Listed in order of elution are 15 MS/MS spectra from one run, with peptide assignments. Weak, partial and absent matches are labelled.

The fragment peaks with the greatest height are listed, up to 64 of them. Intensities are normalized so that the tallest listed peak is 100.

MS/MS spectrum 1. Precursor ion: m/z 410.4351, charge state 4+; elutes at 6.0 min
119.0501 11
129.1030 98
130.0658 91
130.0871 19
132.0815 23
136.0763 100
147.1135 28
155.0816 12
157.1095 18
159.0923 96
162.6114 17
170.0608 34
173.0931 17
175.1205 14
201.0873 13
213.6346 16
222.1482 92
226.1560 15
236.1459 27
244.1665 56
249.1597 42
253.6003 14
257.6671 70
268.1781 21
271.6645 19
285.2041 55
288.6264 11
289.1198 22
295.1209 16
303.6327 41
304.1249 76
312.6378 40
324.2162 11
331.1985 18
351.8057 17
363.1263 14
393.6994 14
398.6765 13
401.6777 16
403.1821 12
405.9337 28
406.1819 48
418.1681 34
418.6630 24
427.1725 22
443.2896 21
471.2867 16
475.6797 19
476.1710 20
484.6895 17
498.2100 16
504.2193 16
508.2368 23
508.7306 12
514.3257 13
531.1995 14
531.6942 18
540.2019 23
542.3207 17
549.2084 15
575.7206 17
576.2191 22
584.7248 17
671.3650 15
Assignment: RKWAEDGGDAPSPSK with a calcium ion in place of two protons (+37.947 Da) (unlocalised) (prob. 0.85)
Precursor neutral mass: 1637.711 Da
Peak identities:
* 129.1030 = y1-H2O
* 130.0871 = y1-NH3
* 147.1135 = y1
* 159.0923 = immonium W
* 236.1459 = b3^2
* 268.1781 = b2-NH3
* 271.6645 = b4^2
* 285.2041 = b2
* 331.1985 = y3
* 351.8057 = b9^3
* 393.6994 = b6^2
* 405.9337 = prec-H2O^4
* 406.1819 = prec-NH3^4
* 418.1681 = y9-H2O^2
* 418.6630 = y9-NH3^2
* 427.1725 = y9^2
* 443.2896 = a3
* 471.2867 = b3
* 475.6797 = y10-H2O^2
* 476.1710 = y10-NH3^2
* 484.6895 = y10^2
* 498.2100 = b14^3
* 514.3257 = a4
* 540.2019 = y11-H2O^2
* 542.3207 = b4
* 549.2084 = y11^2
* 575.7206 = y12-H2O^2
* 576.2191 = y12-NH3^2
* 584.7248 = y12^2
* 671.3650 = b5

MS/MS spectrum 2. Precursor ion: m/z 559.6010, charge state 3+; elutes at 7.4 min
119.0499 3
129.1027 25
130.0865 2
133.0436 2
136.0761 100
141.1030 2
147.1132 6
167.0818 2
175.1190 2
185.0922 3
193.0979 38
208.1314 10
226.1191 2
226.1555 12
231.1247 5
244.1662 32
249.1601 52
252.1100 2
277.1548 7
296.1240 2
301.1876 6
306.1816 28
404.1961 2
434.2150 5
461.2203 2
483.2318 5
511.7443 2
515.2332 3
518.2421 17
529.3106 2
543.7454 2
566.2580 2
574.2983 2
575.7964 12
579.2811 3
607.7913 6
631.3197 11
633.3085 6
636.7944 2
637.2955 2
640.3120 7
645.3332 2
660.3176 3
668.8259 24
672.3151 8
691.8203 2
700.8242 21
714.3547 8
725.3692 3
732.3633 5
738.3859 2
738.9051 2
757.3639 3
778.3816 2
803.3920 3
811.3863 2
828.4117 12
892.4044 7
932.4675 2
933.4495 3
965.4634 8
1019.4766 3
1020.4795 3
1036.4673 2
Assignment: YIADKH[Carbamidomethyl]NM[Oxidation]LGGC[Carbamidomethyl]PK (prob. 0.30) or YIADK[Carbamidomethyl]HNM[Oxidation]LGGC[Carbamidomethyl]PK (prob. 0.25) or YIAD[Carbamidomethyl]KHNM[Oxidation]LGGC[Carbamidomethyl]PK (prob. 0.10)
These differ only in where the modification sits.
Precursor neutral mass: 1675.781 Da
Peak identities (top candidate):
* 129.1027 = y1-H2O
* 130.0865 = y1-NH3
* 133.0436 = immonium C(cam)
* 136.0761 = immonium Y
* 147.1132 = y1
* 226.1555 = y2-H2O
* 244.1662 = y2
* 249.1601 = a2
* 277.1548 = b2
* 404.1961 = y3
* 461.2203 = y4
* 511.7443 = y9-CH4SO^2
* 515.2332 = b8-NH3^2
* 518.2421 = y5
* 543.7454 = y9^2
* 575.7964 = y10-CH4SO^2
* 607.7913 = y10^2
* 631.3197 = y6
* 637.2955 = b11^2
* 668.8259 = y12-CH4SO^2
* 691.8203 = y12-H2O^2
* 700.8242 = y12^2
* 725.3692 = y13-CH4SO^2
* 757.3639 = y13^2
* 892.4044 = y8

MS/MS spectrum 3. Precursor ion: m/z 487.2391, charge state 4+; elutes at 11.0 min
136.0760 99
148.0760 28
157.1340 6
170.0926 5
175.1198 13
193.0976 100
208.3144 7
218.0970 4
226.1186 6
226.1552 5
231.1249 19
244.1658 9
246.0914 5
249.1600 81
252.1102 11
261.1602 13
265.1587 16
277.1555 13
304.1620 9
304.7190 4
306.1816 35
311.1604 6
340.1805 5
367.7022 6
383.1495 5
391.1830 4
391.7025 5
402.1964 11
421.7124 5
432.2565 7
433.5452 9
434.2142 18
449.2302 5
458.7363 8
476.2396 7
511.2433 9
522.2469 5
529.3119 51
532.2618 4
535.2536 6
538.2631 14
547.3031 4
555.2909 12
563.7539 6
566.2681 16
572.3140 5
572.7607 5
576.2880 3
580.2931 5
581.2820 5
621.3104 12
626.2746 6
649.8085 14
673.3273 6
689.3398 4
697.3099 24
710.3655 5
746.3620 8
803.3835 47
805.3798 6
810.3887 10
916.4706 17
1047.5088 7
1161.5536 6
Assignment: YIADK[Carbamidomethyl]HNMLGGC[Carbamidomethyl]PKER (prob. 0.40) or YIAD[Carbamidomethyl]KHNMLGGC[Carbamidomethyl]PKER (prob. 0.25)
These differ only in where the modification sits.
Precursor neutral mass: 1944.927 Da
Peak identities (top candidate):
* 136.0760 = immonium Y
* 175.1198 = y1
* 218.0970 = internal NM-CO
* 226.1552 = internal PK
* 246.0914 = internal NM
* 249.1600 = a2
* 252.1102 = internal HN
* 265.1587 = y4^2
* 277.1555 = b2
* 304.1620 = y2
* 383.1495 = internal HNM
* 402.1964 = y7^2
* 432.2565 = y3
* 433.5452 = y11^3
* 458.7363 = y8^2
* 529.3119 = y4
* 572.7607 = y10-NH3^2
* 581.2820 = y10^2
* 649.8085 = y11^2
* 689.3398 = y5
* 746.3620 = y6
* 803.3835 = y7
* 916.4706 = y8
* 1047.5088 = y9
* 1161.5536 = y10

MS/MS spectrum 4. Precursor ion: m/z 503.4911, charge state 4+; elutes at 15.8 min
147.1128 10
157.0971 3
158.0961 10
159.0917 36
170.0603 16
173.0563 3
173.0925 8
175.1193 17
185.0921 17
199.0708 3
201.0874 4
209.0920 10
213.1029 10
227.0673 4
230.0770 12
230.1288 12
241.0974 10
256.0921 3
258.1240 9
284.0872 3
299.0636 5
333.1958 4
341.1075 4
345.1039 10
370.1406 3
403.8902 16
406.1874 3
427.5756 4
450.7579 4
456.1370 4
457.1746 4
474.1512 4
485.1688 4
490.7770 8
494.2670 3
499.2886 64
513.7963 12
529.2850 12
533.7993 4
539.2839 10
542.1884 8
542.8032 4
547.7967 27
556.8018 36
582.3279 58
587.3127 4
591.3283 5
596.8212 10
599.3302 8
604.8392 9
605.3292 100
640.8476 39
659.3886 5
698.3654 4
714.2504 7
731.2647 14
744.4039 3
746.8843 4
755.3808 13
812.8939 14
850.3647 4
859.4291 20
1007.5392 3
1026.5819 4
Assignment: WAEDGGDAPS[Formyl]PSKRPWAR (prob. 0.85)
Mods: formylation on S10 | Elemental formula: C88H127N27O28 | Precursor neutral mass: 2009.935 Da
Peak identities:
* 157.0971 = internal PS-CO
* 159.0917 = immonium W
* 173.0563 = internal DG
* 173.0925 = internal AE-CO
* 175.1193 = y1
* 185.0921 = internal PS
* 201.0874 = internal AE
* 230.0770 = internal DGG
* 230.1288 = a2
* 258.1240 = b2
* 333.1958 = y8^3
* 345.1039 = internal DGGD
* 403.8902 = y10^3
* 450.7579 = y7^2
* 490.7770 = y8-NH3^2
* 499.2886 = y8^2
* 529.2850 = y4
* 547.7967 = y9-H2O^2
* 556.8018 = y9^2
* 596.8212 = y10-NH3^2
* 605.3292 = y10^2
* 640.8476 = y11^2
* 698.3654 = y12^2
* 731.2647 = b7
* 755.3808 = y14^2
* 812.8939 = y15^2

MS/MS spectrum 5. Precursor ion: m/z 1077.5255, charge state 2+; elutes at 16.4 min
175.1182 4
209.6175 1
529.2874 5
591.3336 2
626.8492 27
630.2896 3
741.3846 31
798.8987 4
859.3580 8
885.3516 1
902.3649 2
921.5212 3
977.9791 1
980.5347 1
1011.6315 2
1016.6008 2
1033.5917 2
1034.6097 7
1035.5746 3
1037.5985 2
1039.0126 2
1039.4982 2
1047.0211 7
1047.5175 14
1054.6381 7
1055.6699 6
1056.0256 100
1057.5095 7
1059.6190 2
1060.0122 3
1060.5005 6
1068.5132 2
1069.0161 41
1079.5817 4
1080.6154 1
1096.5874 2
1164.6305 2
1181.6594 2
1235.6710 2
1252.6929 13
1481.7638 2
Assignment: [Carbamyl]-KWAEDGGDAPSPSKRPWAR (prob. 0.30) or K[Carbamyl]WAEDGGDAPSPSKRPWAR (prob. 0.05)
These differ only in where the modification sits.
Precursor neutral mass: 2153.036 Da
Peak identities (top candidate):
* 175.1182 = y1
* 529.2874 = y4
* 591.3336 = y10^2
* 626.8492 = y11^2
* 741.3846 = y14^2
* 798.8987 = y15^2
* 902.3649 = b8
* 980.5347 = y8-NH3
* 1069.0161 = prec-NH3^2
* 1164.6305 = y10-NH3
* 1181.6594 = y10
* 1235.6710 = y11-NH3
* 1252.6929 = y11
* 1481.7638 = y14

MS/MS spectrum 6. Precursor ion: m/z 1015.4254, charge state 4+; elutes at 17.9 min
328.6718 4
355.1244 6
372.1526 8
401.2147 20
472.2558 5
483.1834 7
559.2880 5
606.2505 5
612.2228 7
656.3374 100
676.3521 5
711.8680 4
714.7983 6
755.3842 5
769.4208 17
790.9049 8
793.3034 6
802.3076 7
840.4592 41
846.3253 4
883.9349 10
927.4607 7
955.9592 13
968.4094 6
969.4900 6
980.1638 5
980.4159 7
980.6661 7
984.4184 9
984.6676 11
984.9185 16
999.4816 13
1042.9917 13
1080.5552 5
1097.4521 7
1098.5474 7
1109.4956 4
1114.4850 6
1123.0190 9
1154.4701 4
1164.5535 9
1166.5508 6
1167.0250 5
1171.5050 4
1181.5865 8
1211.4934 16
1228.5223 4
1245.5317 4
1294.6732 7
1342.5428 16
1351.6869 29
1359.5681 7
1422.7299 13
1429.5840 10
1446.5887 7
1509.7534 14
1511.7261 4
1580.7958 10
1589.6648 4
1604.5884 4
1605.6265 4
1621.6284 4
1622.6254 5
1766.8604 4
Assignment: not identified
Precursor neutral mass: 4057.672 Da

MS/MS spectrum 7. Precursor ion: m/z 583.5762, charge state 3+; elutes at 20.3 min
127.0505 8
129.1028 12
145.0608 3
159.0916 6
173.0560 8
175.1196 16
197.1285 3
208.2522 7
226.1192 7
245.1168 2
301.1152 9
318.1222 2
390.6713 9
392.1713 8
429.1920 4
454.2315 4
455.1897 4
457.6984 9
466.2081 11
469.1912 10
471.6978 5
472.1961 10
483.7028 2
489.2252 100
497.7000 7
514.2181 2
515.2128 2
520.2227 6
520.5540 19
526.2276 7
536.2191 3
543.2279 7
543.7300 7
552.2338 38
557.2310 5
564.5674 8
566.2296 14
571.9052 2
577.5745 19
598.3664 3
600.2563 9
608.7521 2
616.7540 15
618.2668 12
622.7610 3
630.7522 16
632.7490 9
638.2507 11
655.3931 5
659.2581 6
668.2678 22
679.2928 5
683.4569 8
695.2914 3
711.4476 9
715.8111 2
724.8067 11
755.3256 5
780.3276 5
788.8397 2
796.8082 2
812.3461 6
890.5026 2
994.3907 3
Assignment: GDQIAWVEGHEPGC[Carbamidomethyl]R and a calcium ion in place of two protons (+37.947 Da), position not fixed by the fragments (prob. 0.90)
Precursor neutral mass: 1747.707 Da
Peak identities:
* 145.0608 = a2
* 159.0916 = immonium W
* 173.0560 = b2
* 175.1196 = y1
* 245.1168 = y4^2
* 301.1152 = b3
* 318.1222 = y2-NH3
* 392.1713 = y3
* 472.1961 = y4-NH3
* 489.2252 = y4
* 526.2276 = y13^3
* 557.2310 = b10-H2O^2
* 564.5674 = y14^3
* 566.2296 = b10^2
* 577.5745 = prec-H2O^3
* 600.2563 = y5-H2O
* 618.2668 = y5
* 630.7522 = b11^2
* 632.7490 = y10^2
* 659.2581 = y11-H2O^2
* 668.2678 = y11^2
* 715.8111 = y12-H2O^2
* 724.8067 = y12^2
* 755.3256 = y6
* 780.3276 = y13-NH3^2
* 788.8397 = y13^2
* 812.3461 = y7
* 994.3907 = b9

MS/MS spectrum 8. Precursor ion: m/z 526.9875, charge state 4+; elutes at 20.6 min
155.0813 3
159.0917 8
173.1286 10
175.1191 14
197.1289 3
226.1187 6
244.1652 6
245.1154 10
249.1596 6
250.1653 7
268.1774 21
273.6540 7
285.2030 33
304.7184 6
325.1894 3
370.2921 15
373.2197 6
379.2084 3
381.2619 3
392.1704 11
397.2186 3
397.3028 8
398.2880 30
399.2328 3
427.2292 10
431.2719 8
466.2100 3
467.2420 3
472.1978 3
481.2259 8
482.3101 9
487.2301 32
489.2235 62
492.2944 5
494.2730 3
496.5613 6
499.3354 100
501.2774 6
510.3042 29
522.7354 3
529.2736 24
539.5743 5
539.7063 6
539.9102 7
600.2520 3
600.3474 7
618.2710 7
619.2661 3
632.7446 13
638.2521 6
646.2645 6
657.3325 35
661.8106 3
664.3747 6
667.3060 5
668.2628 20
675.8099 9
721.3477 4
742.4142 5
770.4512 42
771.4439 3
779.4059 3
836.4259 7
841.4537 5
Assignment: SIRGDQIAWVEGHEPGC[Carbamidomethyl]R + a calcium ion in place of two protons (+37.947 Da) (site open) (prob. 0.90)
Precursor neutral mass: 2103.921 Da
Peak identities:
* 159.0917 = immonium W
* 173.1286 = a2
* 175.1191 = y1
* 245.1154 = y4^2
* 392.1704 = y3
* 397.2186 = b4-NH3
* 472.1978 = y4-NH3
* 489.2235 = y4
* 496.5613 = b13^3
* 501.2774 = a5
* 522.7354 = prec-NH3^4
* 529.2736 = b5
* 539.5743 = b14^3
* 539.7063 = y9^2
* 539.9102 = b14^3 13C
* 600.2520 = y5-H2O
* 618.2710 = y5
* 632.7446 = y10^2
* 657.3325 = b6
* 668.2628 = y11^2
* 675.8099 = b12^2
* 841.4537 = b8

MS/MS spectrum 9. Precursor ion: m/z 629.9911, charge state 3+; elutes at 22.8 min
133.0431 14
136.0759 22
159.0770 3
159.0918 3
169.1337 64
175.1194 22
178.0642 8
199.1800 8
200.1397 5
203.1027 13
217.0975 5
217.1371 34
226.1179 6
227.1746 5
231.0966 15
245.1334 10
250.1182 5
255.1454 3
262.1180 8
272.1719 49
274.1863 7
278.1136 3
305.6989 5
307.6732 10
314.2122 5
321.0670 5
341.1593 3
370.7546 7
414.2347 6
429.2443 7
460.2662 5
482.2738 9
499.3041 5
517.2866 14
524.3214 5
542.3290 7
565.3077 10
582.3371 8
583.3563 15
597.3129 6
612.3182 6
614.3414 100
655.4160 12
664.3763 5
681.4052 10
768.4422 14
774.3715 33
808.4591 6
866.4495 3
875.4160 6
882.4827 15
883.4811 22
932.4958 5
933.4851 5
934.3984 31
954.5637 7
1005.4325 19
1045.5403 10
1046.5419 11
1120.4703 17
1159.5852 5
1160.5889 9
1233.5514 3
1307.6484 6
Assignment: KGDKILLN[Deamidated]AC[Carbamidomethyl]C[Carbamidomethyl]PGWVR (prob. 0.99)
Mods: deamidation on N8, carbamidomethylation on C10 and carbamidomethylation on C11 | Elemental formula: C82H134N24O23S2 | Precursor neutral mass: 1886.951 Da
Peak identities:
* 133.0431 = immonium C(cam)
* 159.0918 = immonium W
* 175.1194 = y1
* 274.1863 = y2
* 307.6732 = y5^2
* 341.1593 = internal PGW
* 414.2347 = internal GDKI
* 429.2443 = b4
* 460.2662 = y3
* 517.2866 = y4
* 524.3214 = b5-H2O
* 542.3290 = b5
* 597.3129 = y5-NH3
* 614.3414 = y5
* 655.4160 = b6
* 774.3715 = y6
* 934.3984 = y7
* 954.5637 = b9
* 1005.4325 = y8
* 1120.4703 = y9
* 1233.5514 = y10

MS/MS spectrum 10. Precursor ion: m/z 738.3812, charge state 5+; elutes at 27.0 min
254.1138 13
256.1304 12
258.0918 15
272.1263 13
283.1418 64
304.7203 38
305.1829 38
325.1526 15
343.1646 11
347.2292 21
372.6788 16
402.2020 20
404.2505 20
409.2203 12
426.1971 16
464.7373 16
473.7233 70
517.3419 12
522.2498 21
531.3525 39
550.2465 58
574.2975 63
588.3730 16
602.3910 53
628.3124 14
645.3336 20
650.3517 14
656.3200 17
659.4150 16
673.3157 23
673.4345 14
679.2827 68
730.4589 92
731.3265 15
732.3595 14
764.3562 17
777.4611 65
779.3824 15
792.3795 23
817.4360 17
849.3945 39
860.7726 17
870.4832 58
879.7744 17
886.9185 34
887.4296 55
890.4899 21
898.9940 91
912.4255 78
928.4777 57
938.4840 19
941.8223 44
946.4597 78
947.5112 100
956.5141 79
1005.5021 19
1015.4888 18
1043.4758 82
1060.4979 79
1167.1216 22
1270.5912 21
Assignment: [Carbamidomethyl]-ATATSTTASPLRDGFGGQDGGELRPLQSEGAAALVTK (prob. 0.35)
Precursor neutral mass: 3686.870 Da
Peak identities:
* 256.1304 = internal ASP
* 283.1418 = b3-H2O
* 347.2292 = y3
* 402.2020 = b4
* 531.3525 = y5
* 602.3910 = y6
* 673.3157 = b7-H2O
* 673.4345 = y7
* 730.4589 = y8
* 777.4611 = y15^2
* 849.3945 = b9
* 870.4832 = y17^2
* 890.4899 = y18-NH3^2
* 898.9940 = y18^2
* 946.4597 = b10
* 947.5112 = y19-H2O^2
* 956.5141 = y19^2

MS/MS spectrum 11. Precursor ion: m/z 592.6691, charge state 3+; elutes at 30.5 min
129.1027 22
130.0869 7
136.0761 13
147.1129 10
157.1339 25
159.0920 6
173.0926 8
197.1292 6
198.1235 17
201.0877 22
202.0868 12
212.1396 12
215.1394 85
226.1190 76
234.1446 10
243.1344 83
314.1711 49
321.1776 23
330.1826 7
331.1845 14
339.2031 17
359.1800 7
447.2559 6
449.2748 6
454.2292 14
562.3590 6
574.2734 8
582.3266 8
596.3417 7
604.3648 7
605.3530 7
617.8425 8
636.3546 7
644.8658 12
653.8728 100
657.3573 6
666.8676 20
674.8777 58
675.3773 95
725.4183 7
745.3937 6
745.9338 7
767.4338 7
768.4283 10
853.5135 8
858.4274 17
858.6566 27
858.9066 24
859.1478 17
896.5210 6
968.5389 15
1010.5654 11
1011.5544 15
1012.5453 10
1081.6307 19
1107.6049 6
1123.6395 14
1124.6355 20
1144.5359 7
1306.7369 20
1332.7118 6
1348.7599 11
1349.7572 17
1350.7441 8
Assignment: none found
Precursor neutral mass: 1774.985 Da

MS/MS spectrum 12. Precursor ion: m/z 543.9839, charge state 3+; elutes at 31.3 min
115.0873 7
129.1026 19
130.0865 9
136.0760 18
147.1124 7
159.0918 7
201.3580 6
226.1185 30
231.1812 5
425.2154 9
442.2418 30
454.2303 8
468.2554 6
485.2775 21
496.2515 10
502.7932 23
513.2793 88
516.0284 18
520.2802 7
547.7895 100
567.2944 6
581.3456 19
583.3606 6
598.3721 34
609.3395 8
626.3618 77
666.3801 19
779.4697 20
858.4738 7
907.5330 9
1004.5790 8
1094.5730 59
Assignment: [Carbamyl]-RIEAIPQIDKYLK (prob. 0.90)
Mods: carbamylation on the N-terminus | Elemental formula: C74H124N20O21 | Precursor neutral mass: 1628.930 Da
Peak identities:
* 129.1026 = y1-H2O
* 130.0865 = y1-NH3
* 136.0760 = immonium Y
* 147.1124 = y1
* 226.1185 = internal PQ
* 425.2154 = b3-NH3
* 442.2418 = b3
* 454.2303 = internal PQID
* 496.2515 = b4-NH3
* 502.7932 = y8^2
* 513.2793 = b4
* 520.2802 = internal IDKY
* 598.3721 = a5
* 609.3395 = b5-NH3
* 626.3618 = b5
* 666.3801 = y5
* 779.4697 = y6
* 907.5330 = y7
* 1004.5790 = y8

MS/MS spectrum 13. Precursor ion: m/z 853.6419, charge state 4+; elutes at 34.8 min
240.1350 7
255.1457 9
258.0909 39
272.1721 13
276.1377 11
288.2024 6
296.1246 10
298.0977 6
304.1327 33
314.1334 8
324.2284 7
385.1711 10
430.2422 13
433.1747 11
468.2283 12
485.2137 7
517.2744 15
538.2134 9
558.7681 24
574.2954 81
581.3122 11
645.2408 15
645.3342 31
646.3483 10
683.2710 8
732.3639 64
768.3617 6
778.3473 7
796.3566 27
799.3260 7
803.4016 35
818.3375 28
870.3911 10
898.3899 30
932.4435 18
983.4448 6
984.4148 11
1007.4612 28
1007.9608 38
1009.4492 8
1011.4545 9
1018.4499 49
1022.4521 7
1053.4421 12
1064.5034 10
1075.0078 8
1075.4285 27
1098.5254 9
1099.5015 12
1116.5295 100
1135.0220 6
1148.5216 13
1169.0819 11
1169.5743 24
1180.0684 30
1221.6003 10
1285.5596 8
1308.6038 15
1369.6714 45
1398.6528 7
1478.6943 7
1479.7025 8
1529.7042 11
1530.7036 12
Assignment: not identified
Precursor neutral mass: 3410.538 Da

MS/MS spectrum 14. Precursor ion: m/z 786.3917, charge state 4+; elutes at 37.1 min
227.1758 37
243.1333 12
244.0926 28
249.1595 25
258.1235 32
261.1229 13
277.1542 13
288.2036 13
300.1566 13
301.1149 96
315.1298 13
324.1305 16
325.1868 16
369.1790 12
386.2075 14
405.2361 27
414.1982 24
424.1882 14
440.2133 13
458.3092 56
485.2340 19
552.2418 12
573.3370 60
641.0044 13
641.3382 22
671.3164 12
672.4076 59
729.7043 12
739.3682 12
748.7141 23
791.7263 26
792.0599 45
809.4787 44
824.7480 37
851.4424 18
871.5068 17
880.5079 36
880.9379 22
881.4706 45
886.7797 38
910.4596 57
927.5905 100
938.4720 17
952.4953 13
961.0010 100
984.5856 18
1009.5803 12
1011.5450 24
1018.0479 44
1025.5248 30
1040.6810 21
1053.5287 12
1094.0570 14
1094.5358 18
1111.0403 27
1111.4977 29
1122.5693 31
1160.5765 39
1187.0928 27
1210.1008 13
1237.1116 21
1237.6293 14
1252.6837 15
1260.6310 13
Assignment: GDQIAWVEGHEP[Oxidation]GC[Carbamidomethyl]RS[Dehydrated]IGALMAHVDAVIR (prob. 0.85) or GDQIAWVEGHEPGC[Carbamidomethyl]RS[Dehydrated]IGALM[Oxidation]AHVDAVIR (prob. 0.05)
These differ only in where the modification sits.
Mods: oxidation on P12, carbamidomethylation on C14 and dehydration on S16 | Elemental formula: C135H212N42O41S2 | Precursor neutral mass: 3141.538 Da
Peak identities (top candidate):
* 244.0926 = internal DQ
* 258.1235 = internal AW
* 288.2036 = y2
* 301.1149 = b3
* 324.1305 = internal EGH
* 386.2075 = a4
* 405.2361 = y7^2
* 414.1982 = b4
* 458.3092 = y4
* 485.2340 = b5
* 573.3370 = y5
* 641.0044 = y18^3
* 641.3382 = y18^3 13C
* 671.3164 = b6
* 672.4076 = y6
* 729.7043 = y20^3
* 748.7141 = y21^3
* 791.7263 = y22^3
* 792.0599 = y22^3 13C
* 824.7480 = y23^3
* 880.5079 = y8
* 886.7797 = y24^3
* 910.4596 = y25^3
* 952.4953 = y18-NH3^2
* 961.0010 = y18^2
* 1011.5450 = y9
* 1025.5248 = y19^2
* 1094.0570 = y20^2
* 1122.5693 = y21^2
* 1187.0928 = y22^2
* 1252.6837 = y12

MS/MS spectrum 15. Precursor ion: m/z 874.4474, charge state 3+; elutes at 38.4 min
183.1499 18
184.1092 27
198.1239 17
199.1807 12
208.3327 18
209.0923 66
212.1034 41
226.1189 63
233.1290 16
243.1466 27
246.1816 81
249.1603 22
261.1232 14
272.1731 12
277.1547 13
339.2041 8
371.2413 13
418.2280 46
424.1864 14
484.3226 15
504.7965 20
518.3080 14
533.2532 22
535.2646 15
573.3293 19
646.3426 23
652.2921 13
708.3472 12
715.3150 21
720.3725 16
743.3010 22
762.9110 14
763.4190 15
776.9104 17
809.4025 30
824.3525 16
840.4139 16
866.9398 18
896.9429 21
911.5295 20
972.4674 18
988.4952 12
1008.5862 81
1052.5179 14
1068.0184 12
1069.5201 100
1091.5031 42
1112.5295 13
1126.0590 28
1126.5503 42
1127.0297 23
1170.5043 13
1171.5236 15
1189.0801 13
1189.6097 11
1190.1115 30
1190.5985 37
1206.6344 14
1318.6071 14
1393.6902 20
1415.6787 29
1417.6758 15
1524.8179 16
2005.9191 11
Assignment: unassigned
Precursor neutral mass: 2620.320 Da

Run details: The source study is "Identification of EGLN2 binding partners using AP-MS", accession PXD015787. In terms of species, the sample is from Homo sapiens. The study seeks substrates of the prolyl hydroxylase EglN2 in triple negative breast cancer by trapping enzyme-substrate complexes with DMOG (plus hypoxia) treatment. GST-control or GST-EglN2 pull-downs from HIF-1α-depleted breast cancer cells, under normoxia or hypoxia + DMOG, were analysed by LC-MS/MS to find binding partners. Sample details: material: cell lysate GST pull-down; extract: GST affinity purification, tryptic peptides. Protease for the digest: trypsin. Instrument = Q Exactive; fragmentation = HCD.